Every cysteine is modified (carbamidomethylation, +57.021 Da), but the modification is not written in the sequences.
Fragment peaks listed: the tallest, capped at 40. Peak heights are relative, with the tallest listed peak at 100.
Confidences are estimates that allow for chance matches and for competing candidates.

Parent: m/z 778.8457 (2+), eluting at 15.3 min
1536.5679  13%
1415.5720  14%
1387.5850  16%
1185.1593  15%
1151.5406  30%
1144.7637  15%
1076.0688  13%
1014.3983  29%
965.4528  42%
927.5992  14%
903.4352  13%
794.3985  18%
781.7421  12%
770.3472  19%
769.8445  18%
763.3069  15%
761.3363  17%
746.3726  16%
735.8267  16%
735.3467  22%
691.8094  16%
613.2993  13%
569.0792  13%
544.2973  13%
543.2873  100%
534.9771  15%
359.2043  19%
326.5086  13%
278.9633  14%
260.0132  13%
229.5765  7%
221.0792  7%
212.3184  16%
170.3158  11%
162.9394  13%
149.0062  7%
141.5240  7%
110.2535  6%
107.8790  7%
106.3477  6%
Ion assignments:
y3+ 359.20
y5+ 543.29
y14++ 691.81
b8+ 763.31
prec-H2O++ 769.84
prec-NH3++ 770.35
y8+ 794.40
y10+ 965.45
b11+ 1014.40
y11+ 1151.54
Peptide: SSSGSWGNGGHPSPSR
Reliability: fairly high
Modified residues: none | Molecular formula: C63H93N23O24 | Theoretical neutral mass: 1555.6764 Da | Error: +0.3 ppm | Bond coverage: 6 of 15 | Residues the ladder does not order: S3-S5, G7-N8, G9-H11, P12-S13, P14-R16

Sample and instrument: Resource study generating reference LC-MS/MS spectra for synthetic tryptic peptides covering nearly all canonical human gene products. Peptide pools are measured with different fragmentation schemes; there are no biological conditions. Sample conditions: run type: standard. Fragmentation | HCD. Sample: chemically synthesised peptides.